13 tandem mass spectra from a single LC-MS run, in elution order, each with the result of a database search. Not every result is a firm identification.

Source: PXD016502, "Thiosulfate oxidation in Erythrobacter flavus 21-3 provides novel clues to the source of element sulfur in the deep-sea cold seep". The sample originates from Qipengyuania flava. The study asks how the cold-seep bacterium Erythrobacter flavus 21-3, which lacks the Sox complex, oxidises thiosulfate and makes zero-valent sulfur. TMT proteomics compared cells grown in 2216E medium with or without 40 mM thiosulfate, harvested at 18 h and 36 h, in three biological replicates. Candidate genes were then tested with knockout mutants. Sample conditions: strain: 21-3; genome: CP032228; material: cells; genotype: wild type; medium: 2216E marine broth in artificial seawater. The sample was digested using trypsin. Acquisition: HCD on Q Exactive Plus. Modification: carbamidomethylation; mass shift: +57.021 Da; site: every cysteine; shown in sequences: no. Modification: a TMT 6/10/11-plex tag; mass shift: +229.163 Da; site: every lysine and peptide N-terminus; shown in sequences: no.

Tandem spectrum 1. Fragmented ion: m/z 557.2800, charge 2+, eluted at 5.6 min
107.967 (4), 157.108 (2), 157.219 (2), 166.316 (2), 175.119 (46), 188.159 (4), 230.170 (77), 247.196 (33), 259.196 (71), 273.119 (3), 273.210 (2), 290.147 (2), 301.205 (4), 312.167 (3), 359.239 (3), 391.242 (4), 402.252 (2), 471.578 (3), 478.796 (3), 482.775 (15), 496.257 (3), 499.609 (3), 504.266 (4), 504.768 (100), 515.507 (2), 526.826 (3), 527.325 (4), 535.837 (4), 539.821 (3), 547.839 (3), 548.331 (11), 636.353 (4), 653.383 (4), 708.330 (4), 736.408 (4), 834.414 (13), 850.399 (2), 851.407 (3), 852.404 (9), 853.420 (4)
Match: not identified

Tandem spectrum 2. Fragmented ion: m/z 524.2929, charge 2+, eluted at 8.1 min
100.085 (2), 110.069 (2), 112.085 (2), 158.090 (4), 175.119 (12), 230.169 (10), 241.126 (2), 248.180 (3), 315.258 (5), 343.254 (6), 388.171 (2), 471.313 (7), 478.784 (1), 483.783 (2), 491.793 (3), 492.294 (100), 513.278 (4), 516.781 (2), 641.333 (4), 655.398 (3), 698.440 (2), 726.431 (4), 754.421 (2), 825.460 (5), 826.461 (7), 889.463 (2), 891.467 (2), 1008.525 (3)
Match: IQPSAM[Oxidation]R
Match confidence: probable, 90%
Marked peaks:
175.12 → y1+
343.25 → b1+
471.31 → b2+
655.40 → b4+
726.43 → b5+
158.09 → y1-NH3+
513.28 → y5-CH4SO+
641.33 → y6-CH4SO+
315.26 → a1+
698.44 → a5+
492.29 → precursor-CH4SO++
112.09 → imm(R-NH3)
230.17 → tag ion

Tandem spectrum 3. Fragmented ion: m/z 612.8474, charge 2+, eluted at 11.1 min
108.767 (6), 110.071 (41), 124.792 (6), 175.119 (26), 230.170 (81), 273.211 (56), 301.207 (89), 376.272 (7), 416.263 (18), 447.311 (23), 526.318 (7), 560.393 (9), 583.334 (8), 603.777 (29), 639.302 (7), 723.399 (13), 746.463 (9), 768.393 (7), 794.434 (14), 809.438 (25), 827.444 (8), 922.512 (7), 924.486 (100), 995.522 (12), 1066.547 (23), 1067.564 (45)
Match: APGAGPELQR
Match confidence: probable, 95%
Marked peaks:
175.12 → y1+
416.26 → y3+
827.44 → y8+
924.49 → y9+
301.21 → b1+
526.32 → b4+
583.33 → b5+
809.44 → b7+
922.51 → b8+
273.21 → a1+
230.17 → tag ion

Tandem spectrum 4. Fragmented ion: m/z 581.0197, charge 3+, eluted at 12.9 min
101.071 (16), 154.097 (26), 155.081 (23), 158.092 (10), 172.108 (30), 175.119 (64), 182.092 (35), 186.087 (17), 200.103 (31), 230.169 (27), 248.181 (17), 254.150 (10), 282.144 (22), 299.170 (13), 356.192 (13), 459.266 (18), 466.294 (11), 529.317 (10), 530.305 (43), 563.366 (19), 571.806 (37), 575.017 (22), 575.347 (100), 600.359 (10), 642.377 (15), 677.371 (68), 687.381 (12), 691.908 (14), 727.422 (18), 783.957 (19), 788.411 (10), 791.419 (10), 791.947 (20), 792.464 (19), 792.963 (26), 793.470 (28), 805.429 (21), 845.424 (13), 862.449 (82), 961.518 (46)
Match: DRDKNPVVALR
Match confidence: confident, 99%
Marked peaks:
175.12 → y1+
563.37 → y8++
642.38 → b7++
691.91 → b8++
727.42 → b9++
783.96 → b10++
158.09 → y1-NH3+
575.02 → precursor-H2O+++
575.35 → precursor-NH3+++
230.17 → tag ion

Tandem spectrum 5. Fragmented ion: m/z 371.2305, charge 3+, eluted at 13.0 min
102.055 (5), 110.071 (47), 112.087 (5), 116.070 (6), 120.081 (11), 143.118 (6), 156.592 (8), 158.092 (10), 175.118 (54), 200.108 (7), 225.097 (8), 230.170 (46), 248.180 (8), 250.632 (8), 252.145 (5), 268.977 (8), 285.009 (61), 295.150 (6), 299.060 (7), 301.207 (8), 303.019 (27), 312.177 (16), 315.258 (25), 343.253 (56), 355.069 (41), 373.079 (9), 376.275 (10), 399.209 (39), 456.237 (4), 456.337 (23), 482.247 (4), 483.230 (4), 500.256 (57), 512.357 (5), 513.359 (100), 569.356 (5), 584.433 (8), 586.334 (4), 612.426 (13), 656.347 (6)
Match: IIGVTSHR
Match confidence: confident, 99%
Marked peaks:
175.12 → y1+
312.18 → y2+
156.59 → y2++
399.21 → y3+
200.11 → y3++
500.26 → y4+
250.63 → y4++
656.35 → y6+
343.25 → b1+
456.34 → b2+
513.36 → b3+
612.43 → b4+
158.09 → y1-NH3+
295.15 → y2-NH3+
482.25 → y4-H2O+
483.23 → y4-NH3+
315.26 → a1+
584.43 → a4+
225.10 → internal SH
110.07 → imm(H)
112.09 → imm(R-NH3)
230.17 → tag ion

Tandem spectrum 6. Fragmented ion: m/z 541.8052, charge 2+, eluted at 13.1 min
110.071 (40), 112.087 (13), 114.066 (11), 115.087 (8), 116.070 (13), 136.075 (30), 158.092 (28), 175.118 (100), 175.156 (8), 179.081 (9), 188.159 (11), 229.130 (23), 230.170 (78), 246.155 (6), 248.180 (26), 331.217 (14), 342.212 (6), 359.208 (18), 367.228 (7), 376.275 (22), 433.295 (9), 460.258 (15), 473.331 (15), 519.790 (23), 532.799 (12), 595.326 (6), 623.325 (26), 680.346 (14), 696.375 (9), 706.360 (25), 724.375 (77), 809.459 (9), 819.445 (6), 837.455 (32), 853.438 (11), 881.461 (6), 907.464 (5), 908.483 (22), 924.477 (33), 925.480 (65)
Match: ETYTLAR
Match confidence: confident, 99%
Marked peaks:
175.12 → y1+
246.16 → y2+
359.21 → b1+
460.26 → b2+
623.33 → b3+
724.38 → b4+
837.46 → b5+
908.48 → b6+
158.09 → y1-NH3+
229.13 → y2-NH3+
342.21 → y3-NH3+
706.36 → b4-H2O+
819.45 → b5-H2O+
331.22 → a1+
595.33 → a3+
696.38 → a4+
809.46 → a5+
532.80 → precursor-H2O++
112.09 → imm(R-NH3)
136.08 → imm(Y)
230.17 → tag ion

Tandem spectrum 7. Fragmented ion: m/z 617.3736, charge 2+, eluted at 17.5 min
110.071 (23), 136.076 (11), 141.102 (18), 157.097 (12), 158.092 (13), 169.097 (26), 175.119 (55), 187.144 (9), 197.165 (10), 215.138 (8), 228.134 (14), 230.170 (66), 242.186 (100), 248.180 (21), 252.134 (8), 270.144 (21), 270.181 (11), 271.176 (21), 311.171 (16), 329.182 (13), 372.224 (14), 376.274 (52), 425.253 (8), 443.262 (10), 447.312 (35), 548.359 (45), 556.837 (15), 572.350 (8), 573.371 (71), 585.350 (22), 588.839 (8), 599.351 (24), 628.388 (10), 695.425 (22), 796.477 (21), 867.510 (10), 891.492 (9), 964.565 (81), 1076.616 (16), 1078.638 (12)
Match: LGLDETK
Match confidence: likely, 70%
Other contenders: LARGWVFR (unlikely, 10%)
The fragments do not clearly separate these candidates.
Marked peaks (best match):
376.27 → y1+
891.49 → y6+
628.39 → b4+
230.17 → tag ion

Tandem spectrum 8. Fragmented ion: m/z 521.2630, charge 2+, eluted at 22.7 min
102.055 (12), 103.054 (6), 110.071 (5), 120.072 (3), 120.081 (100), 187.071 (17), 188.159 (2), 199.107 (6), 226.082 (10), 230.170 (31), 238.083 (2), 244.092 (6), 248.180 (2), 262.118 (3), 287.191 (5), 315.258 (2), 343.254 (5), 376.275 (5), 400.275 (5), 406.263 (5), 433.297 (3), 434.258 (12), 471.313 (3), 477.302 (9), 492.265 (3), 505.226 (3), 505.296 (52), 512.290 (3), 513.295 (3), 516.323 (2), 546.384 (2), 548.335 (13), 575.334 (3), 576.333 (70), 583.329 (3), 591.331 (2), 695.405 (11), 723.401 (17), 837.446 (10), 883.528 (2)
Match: GFAAFNEG
Match confidence: confident, 98%
Marked peaks:
287.19 → b1+
434.26 → b2+
505.30 → b3+
576.33 → b4+
723.40 → b5+
837.45 → b6+
187.07 → y2-H2O+
406.26 → a2+
477.30 → a3+
548.34 → a4+
695.41 → a5+
226.08 → internal NE-H2O
244.09 → internal NE
262.12 → internal FN
102.06 → imm(E)
120.08 → imm(F)
230.17 → tag ion

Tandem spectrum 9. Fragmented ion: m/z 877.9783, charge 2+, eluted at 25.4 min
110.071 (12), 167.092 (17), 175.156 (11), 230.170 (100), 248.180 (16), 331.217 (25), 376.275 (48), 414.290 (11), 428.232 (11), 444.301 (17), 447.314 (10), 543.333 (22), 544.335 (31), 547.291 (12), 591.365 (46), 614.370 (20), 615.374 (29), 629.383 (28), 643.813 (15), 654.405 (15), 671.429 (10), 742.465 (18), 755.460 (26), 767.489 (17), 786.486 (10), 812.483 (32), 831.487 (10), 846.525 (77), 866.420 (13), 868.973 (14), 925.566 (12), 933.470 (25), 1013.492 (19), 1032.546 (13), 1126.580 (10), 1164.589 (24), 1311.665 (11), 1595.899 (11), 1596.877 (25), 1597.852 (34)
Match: TLGQLFCDGSAK
Match confidence: confident, 99%
Marked peaks:
376.28 → y1+
447.31 → y2+
591.37 → y4+
866.42 → y6+
1013.49 → y7+
1126.58 → y8+
1311.67 → y10+
331.22 → b1+
444.30 → b2+
629.38 → b4+
742.47 → b5+
1164.59 → b8+
1032.55 → b7-NH3+
868.97 → precursor-H2O++
230.17 → tag ion
Likely interfering peptide: M[Oxidation]DIILLGPPGAGK [z=2] - y6+ 755.46, y7+ 812.48, b5+ 831.49, y8+ 925.57

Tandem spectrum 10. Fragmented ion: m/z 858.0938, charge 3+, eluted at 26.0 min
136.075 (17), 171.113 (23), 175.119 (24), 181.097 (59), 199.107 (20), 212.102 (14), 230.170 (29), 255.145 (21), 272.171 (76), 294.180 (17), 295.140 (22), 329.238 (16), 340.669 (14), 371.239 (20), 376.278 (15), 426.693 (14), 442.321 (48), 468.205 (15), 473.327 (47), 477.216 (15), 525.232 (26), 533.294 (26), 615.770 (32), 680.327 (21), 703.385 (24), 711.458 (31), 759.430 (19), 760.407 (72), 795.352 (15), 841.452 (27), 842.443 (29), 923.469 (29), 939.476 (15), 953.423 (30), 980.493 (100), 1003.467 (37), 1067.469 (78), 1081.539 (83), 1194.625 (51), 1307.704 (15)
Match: GM[Oxidation]VM[Oxidation]DGTNPTLLTGYGGFQVPR
Match confidence: confident, 99%
Marked peaks:
175.12 → y1+
272.17 → y2+
371.24 → y3+
703.39 → y6+
760.41 → y7+
923.47 → y8+
980.49 → y9+
1081.54 → y10+
1194.63 → y11+
1307.70 → y12+
533.29 → b3+
680.33 → b4+
795.35 → b5+
953.42 → b7+
1067.47 → b8+
255.15 → y2-NH3+
1003.47 → b8-CH4SO+
171.11 → internal PT-CO
181.10 → internal PT-H2O
199.11 → internal PT
212.10 → internal NP
136.08 → imm(Y)
230.17 → tag ion

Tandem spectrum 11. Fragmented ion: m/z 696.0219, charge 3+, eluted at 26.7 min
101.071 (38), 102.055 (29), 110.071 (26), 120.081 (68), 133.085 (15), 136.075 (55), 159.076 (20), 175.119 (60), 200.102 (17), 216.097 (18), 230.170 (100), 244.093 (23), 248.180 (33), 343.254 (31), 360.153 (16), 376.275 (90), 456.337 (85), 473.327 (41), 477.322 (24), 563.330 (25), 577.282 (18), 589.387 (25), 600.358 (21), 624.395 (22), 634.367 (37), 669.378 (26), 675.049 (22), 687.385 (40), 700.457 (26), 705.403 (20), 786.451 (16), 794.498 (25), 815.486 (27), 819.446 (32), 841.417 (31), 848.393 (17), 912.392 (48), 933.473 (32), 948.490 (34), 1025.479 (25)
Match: M[Oxidation]EAYDGILENAAFLQR
Match confidence: confident, 99%
Marked peaks:
175.12 → y1+
563.33 → y4+
634.37 → y5+
705.40 → y6+
819.45 → y7+
948.49 → y8+
577.28 → b3+
912.39 → b6+
1025.48 → b7+
848.39 → b6-CH4SO+
101.07 → imm(Q)
102.06 → imm(E)
120.08 → imm(F)
136.08 → imm(Y)
230.17 → tag ion

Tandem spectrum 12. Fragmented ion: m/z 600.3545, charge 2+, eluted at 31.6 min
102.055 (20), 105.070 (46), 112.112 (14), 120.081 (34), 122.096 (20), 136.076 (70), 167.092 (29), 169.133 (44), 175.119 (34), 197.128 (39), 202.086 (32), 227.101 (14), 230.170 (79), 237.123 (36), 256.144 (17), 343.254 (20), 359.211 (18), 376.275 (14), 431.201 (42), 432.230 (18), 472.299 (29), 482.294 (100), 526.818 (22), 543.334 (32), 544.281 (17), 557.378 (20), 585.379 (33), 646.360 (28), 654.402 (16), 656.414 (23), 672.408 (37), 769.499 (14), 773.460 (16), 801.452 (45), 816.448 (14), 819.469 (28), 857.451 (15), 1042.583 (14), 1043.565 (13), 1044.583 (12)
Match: no reliable match

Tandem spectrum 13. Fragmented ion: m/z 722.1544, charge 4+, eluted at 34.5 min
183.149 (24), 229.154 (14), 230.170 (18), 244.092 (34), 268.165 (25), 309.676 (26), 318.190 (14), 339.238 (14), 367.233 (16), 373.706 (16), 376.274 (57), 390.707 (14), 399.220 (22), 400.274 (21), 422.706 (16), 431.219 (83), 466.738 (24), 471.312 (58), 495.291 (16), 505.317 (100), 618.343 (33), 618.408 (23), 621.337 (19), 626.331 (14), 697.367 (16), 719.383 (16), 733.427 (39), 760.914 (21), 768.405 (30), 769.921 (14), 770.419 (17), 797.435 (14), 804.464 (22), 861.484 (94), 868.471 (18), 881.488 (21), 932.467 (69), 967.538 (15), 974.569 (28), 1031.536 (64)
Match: GIAM[Oxidation]QDAVPIGVGAMAALLGADIEK
Match confidence: confident, 99%
Marked peaks:
376.27 → y1+
505.32 → y2+
733.43 → y4+
804.46 → y5+
861.48 → y6+
974.57 → y7+
400.27 → b2+
471.31 → b3+
618.34 → b4+
932.47 → b7+
1031.54 → b8+
797.44 → b6-CH4SO+
868.47 → b7-CH4SO+
967.54 → b8-CH4SO+
244.09 → internal QD
268.17 → internal AVP
367.23 → internal VPIG
495.29 → internal PIGVGA
230.17 → tag ion